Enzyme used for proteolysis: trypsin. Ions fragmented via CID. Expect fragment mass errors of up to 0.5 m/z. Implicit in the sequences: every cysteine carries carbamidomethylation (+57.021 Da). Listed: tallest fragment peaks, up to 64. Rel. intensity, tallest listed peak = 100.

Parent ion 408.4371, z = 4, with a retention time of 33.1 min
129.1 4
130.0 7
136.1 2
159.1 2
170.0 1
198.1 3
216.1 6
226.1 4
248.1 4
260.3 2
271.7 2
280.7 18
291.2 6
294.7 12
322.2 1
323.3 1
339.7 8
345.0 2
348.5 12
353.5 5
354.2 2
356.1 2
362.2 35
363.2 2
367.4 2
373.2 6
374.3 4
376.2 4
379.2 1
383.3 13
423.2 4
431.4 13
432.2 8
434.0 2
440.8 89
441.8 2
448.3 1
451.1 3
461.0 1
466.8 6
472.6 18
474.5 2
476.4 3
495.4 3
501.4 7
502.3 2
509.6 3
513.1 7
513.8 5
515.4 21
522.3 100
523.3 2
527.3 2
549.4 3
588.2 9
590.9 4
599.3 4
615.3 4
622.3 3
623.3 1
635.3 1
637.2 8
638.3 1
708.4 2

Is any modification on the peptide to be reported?
Nope.

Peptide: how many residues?
13 residues in total.

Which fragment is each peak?
291.2 (y3), 451.1 (y4), 637.2 (y6), 383.3 (y7(2+)), 440.8 (y8(2+)), 522.3 (y9(2+)), 348.5 (y9(3+)), 615.3 (y10(2+)), 472.6 (y11(3+)), 515.4 (y12(3+)), 588.2 (b4), 294.7 (b4(2+)), 590.9 (b9(2+)), 129.1 (y1-H2O), 198.1 (b2-H2O), 638.3 (y6 13C)

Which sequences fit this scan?
SKWWYDKGECGSK
Confidence: secure